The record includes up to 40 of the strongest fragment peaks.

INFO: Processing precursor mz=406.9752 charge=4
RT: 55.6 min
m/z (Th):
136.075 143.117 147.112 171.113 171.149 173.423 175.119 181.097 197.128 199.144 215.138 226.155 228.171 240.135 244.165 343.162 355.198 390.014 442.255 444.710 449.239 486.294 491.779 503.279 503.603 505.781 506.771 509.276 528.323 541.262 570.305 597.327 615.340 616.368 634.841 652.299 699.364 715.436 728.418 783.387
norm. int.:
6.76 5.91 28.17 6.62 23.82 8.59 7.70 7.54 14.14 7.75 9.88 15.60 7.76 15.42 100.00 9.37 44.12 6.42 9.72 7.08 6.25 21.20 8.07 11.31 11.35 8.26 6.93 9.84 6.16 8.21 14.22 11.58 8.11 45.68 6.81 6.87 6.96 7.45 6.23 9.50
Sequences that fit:
1. VKEGPEKELELEPK | very high
PTMs: none | Molecular formula: C72H121N17O25 | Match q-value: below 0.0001 | Species: Enterocloster citroniae | Precursor neutral mass: 1623.872 Da
Assignments: y1 (147.112), y2-H2O (226.155), b2 (228.171), y2 (244.165), y3-H2O (355.198), b8^2 (449.239), y4 (486.294), b9^2 (505.781), y13^3 (509.276), b10^2 (570.305), y5-H2O (597.327), y5 (615.340), y11^2 (634.841), y12^2 (699.364), y6 (728.418)

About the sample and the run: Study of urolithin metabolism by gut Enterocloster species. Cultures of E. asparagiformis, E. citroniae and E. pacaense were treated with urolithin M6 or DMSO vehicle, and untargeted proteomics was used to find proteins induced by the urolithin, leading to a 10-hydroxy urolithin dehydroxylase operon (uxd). Recorded for this sample: material: cell lysate; treatment: vehicle (DMSO); time: 4 h. Proteins were digested with trypsin. The peptides were measured on Orbitrap Fusion.